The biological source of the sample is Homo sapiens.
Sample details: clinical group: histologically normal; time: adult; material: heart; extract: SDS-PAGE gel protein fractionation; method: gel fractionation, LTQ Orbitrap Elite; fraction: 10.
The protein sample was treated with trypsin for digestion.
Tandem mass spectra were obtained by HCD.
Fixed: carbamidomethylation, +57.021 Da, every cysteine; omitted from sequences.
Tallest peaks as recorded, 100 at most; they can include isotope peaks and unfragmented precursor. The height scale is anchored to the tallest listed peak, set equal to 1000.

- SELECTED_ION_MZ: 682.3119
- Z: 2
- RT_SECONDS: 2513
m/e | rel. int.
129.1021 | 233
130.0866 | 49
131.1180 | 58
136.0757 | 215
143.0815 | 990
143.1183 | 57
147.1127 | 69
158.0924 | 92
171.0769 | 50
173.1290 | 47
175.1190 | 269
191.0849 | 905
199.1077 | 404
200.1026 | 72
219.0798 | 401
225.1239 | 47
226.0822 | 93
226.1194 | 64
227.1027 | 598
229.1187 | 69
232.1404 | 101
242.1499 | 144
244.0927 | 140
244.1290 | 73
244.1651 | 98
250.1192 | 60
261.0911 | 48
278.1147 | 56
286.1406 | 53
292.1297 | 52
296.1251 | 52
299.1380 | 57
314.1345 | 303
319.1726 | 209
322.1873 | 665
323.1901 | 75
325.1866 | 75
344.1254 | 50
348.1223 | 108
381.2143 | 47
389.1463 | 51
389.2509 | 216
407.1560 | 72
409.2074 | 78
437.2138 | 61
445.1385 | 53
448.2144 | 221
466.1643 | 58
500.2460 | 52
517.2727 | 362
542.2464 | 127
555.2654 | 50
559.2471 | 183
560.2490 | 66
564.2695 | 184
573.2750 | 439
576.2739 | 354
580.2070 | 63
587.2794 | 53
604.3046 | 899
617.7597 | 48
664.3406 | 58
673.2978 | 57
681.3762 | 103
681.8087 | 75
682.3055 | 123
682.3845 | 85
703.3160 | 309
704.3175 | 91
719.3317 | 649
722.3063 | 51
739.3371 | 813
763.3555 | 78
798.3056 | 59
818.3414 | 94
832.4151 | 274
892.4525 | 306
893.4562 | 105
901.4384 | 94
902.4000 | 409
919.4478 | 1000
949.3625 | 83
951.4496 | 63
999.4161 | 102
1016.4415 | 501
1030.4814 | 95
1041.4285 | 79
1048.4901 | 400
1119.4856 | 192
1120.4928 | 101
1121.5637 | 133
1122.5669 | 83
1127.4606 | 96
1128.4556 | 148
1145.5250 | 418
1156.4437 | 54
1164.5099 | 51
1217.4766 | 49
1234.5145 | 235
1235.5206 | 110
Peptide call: SMPESLDSPTSGR
Posterior probability: 0.99
Mods: none; Calculated mass: 1362.6085 Da; Explained intensity: 37%; From protein: PDZ and LIM domain protein 5 (PDLIM5, Q96HC4); Protein's organism: Homo sapiens; Measured neutral mass: 1362.609 Da
Peak labels: 158.09 -> y1-NH3; 175.12 -> y1; 191.08 -> a2; 219.08 -> b2; 232.14 -> y2; 286.14 -> internal SPT; 296.13 -> internal PES-H2O; 314.13 -> internal PES; 319.17 -> y3; 500.25 -> y5-NH3; 517.27 -> y5; 542.25 -> internal PESLD; 564.27 -> y11-H2O++; 573.28 -> y11++; 587.28 -> y6-NH3; 604.30 -> y6; 719.33 -> y7; 832.42 -> y8; 901.44 -> y9-H2O; 919.45 -> y9; 1030.48 -> y10-H2O; 1048.49 -> y10